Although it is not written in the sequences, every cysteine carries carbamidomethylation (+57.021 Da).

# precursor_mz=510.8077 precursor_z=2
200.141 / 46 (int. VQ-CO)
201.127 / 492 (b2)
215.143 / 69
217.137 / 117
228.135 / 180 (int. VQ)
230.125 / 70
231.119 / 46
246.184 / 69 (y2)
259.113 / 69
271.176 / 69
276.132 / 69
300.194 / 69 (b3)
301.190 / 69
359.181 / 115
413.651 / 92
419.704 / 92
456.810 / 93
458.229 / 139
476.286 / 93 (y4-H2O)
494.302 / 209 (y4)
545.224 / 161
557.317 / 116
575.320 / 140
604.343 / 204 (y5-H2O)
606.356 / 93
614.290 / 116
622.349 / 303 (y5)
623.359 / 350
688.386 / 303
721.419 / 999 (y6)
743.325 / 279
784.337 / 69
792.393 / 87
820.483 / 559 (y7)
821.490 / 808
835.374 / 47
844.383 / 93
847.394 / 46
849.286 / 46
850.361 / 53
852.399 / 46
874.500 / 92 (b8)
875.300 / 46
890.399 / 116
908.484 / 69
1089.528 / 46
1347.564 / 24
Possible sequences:
- SLVVQFTVK: 99%
Mods: none
Precursor mass error: -0.7 ppm
Explained intensity: 44%
Bonds covered: 6 of 8
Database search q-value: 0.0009

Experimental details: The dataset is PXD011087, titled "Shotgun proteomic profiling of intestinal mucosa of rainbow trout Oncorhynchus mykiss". Organism of origin: Oncorhynchus mykiss. Recorded for this sample: material: posterior intestinal mucosa; treatment: Yersinia ruckeri biotype 2 (A7959-11) bath exposure; time: 3 days post exposure; extract: FASP tryptic digest. Digestion: trypsin. Run on TripleTOF 5600.